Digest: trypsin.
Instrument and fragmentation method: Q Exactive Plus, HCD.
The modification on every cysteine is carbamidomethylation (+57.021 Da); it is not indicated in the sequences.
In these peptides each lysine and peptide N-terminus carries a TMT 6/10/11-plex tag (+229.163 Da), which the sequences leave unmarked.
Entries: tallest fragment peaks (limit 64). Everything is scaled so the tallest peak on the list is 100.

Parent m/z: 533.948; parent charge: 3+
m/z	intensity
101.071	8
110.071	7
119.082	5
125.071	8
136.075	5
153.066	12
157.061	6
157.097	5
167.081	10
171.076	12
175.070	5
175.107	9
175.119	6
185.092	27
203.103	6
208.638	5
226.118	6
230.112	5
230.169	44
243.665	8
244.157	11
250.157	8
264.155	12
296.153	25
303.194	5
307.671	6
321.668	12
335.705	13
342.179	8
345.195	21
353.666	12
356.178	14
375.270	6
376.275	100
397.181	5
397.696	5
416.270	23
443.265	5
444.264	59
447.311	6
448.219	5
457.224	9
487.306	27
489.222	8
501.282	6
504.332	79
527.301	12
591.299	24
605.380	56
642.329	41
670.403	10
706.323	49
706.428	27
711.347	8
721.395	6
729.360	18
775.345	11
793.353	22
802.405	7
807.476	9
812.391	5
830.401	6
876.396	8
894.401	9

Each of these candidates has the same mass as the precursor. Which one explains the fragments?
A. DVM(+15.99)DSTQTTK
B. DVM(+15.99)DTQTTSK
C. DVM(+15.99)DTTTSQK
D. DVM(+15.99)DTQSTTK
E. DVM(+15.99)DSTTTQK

Answer: E (DVM(+15.99)DSTTTQK). In terms of matched b and y ions, the counts are 9 for A, 5 for B, 6 for C, 5 for D and 12 for E.

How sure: very high
Fragment ions:
imm. Q 101.071
int TT-CO 175.107
int TT-H2O 185.092
int TT 203.103
int TQ 230.112
intact tag 230.169
y2-NH3²⁺ 244.157
y3²⁺ 303.194
b1 345.195
y1 376.275
a2 416.270
b2 444.264
y2-NH3 487.306
y2 504.332
b3-CH4SO 527.301
b3 591.299
y3 605.380
b4-CH4SO 642.329
b4 706.323
y4 706.428
b5-CH4SO 729.360
b5-H2O 775.345
b5 793.353
y5 807.476
b6-CH4SO 830.401
b6-H2O 876.396
b6 894.401